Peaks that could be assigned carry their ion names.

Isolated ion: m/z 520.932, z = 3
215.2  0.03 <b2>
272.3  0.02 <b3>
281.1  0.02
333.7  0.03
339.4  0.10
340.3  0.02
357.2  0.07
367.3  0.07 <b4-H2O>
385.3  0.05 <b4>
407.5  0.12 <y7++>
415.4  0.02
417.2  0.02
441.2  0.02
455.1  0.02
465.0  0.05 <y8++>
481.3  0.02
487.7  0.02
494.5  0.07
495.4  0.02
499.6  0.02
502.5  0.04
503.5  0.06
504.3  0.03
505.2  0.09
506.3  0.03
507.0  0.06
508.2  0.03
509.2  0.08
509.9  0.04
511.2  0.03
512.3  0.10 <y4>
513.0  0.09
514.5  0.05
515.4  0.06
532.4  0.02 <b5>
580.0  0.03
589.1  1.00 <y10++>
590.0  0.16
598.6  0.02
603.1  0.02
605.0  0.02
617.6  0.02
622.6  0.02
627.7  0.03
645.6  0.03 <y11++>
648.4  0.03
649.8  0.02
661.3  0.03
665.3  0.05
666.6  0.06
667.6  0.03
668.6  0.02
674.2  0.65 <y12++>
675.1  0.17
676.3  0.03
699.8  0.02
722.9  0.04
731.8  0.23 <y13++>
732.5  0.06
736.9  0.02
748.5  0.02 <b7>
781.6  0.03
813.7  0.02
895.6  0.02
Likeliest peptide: VDGLFTDFPGSLHR
ID confidence: 0.99
Mods: none | Elemental formula: C71H105N19O21 | Theoretical neutral mass: 1559.7732 Da | Explained intensity: 53% | Bonds covered: 8 of 13 | Order taken from the database: F8-G10, S11-R14

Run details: The analysed material came from Selaginella moellendorffii. Sample details: run type: fraction series; material: green tissue; extract: native protein extract, size exclusion chromatography; fraction: SEC fraction 26. enzyme=trypsin. The mass spectrometer used for acquisition was Orbitrap Fusion Lumos. Fragment m/z values are accurate only to about 0.5.